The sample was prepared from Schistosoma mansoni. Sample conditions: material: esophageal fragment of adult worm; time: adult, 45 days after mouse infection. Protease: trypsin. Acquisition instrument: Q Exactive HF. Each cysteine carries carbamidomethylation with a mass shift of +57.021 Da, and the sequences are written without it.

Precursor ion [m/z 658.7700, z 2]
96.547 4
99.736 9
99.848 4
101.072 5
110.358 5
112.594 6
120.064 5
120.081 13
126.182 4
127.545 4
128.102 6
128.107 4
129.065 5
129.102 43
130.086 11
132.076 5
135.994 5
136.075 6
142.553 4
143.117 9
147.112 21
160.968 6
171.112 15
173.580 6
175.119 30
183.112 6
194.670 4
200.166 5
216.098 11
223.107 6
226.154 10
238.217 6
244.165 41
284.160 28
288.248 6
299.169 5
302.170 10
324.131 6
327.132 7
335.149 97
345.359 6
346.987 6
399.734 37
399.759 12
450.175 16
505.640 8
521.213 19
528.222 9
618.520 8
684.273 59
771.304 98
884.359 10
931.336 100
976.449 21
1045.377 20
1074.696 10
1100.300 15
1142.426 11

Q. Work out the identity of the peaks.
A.
- y1, 175.12
- y2, 335.15
- y3, 450.18
- y4, 521.21
- y5, 684.27
- y6, 771.30
- y7, 931.34
- y8, 1045.38
- b2, 171.11
- b10, 1142.43
- b5-H2O, 528.22
- a2, 143.12
- a3, 244.17
- int. TN, 216.10
- Imm-Y, 136.08

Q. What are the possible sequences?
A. LGTNCSYADCR
Match probability: 99%

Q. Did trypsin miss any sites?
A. None.

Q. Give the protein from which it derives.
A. DUF2013 domain-containing protein (A0A3Q0KL88), residues 153 to 163.